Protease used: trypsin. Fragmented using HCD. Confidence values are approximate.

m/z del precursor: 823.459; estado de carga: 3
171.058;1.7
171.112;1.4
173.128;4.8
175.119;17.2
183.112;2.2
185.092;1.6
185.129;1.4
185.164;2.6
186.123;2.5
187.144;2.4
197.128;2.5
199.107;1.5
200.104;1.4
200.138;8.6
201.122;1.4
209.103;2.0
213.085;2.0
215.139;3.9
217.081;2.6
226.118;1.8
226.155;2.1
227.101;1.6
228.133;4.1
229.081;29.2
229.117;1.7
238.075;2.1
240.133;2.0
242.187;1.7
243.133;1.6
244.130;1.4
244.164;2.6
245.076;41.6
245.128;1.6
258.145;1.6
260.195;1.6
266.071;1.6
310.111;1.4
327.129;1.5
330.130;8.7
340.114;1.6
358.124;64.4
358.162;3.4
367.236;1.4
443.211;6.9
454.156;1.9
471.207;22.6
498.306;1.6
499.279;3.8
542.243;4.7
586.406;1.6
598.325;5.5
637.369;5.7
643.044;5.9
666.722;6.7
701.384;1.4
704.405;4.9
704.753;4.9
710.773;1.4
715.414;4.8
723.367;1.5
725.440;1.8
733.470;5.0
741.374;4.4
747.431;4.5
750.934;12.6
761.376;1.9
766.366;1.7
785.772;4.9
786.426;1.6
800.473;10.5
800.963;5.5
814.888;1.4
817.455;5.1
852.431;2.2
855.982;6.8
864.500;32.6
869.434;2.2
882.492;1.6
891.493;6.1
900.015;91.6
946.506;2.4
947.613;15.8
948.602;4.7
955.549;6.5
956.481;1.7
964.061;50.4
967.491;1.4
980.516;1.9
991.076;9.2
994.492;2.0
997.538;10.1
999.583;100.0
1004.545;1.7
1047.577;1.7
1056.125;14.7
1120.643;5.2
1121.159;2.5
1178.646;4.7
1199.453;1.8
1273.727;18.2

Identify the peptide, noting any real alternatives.
[+42.0106]-ADEIAKAQVARPGGDTIFGKIIR
Match confidence: very high, 99%

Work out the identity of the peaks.
  175.119 y1
  586.406 y5
  733.470 y6
  367.236 y6(2+)
  947.613 y8
  1273.727 y12
  637.369 y12(2+)
  715.414 y13(2+)
  750.934 y14(2+)
  800.473 y15(2+)
  864.500 y16(2+)
  900.015 y17(2+)
  964.061 y18(2+)
  999.583 y19(2+)
  1056.125 y20(2+)
  1120.643 y21(2+)
  747.431 y21(3+)
  785.772 y22(3+)
  229.081 b2
  358.124 b3
  471.207 b4
  542.243 b5
  741.374 b7
  869.434 b8
  598.325 b11(2+)
  761.376 b15(2+)
  855.982 y16-NH3(2+)
  891.493 y17-NH3(2+)
  955.549 y18-NH3(2+)
  991.076 y19-NH3(2+)
  340.114 b3-H2O
  723.367 b7-H2O
  330.130 a3
  443.211 a4
  817.455 p-H2O(3+)
  171.112 VA internal
  185.129 IA internal
  186.123 GK internal
  187.144 TI-CO internal
  197.128 TI-H2O internal
  200.104 AQ internal
  200.138 AK internal
  215.139 TI internal
  217.081 DT internal
  228.133 QV internal
  242.187 KI internal
  243.133 EI internal
  245.076 DE internal
  327.129 PGGD internal
  358.162 DEI internal